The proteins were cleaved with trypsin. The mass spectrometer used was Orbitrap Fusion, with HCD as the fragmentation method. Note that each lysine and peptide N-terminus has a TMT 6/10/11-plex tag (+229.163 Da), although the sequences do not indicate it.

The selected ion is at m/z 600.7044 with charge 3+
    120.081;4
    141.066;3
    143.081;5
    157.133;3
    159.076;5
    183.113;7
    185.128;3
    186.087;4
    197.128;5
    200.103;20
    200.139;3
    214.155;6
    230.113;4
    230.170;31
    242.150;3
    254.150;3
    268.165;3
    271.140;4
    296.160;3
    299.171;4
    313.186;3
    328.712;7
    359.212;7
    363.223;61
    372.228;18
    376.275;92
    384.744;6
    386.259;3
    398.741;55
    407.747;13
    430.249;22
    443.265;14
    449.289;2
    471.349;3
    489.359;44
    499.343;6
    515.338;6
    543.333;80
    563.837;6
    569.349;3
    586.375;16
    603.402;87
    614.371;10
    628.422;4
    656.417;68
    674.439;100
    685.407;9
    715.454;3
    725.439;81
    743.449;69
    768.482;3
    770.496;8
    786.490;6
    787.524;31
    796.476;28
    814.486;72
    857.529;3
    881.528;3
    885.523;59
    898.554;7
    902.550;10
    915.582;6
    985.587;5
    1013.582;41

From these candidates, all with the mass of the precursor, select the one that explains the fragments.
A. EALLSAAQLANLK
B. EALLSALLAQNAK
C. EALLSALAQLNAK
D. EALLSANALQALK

Option A, EALLSAAQLANLK. The b and y ion matches total 14 for A, 7 for B, 8 for C and 8 for D.

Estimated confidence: very strong, 99%
Peak labels:
* 674.439 = y4
* 376.275 = y1
* 603.402 = y3
* 725.439 = b5-18
* 543.333 = b3
* 814.486 = b6
* 743.449 = b5
* 656.417 = b4
* 885.523 = b7
* 489.359 = y2
* 1013.582 = b8
* 230.170 = intact tag
* 787.524 = y5
* 796.476 = b6-18
* 430.249 = b2
* 200.103 = internal AQ
* 586.375 = y3-17
* 770.496 = y5-17
* 898.554 = y6-17
* 359.212 = b1
* 915.582 = y6
* 515.338 = a3
* 563.837 = y9-18(2+)
* 214.155 = internal QL-28
* 786.490 = a6
* 985.587 = a8
* 159.076 = internal SA
* 143.081 = internal AA
* 230.113 = internal SAA
* 271.140 = internal AAQ
* 186.087 = internal AN
* 299.171 = internal LAN
* 628.422 = a4
* 185.128 = internal AL
* 471.349 = y2-18
* 157.133 = internal AL-28
* 715.454 = a5
* 313.186 = internal AQL
* 857.529 = a7
* 242.150 = internal QL
* 141.066 = internal SA-18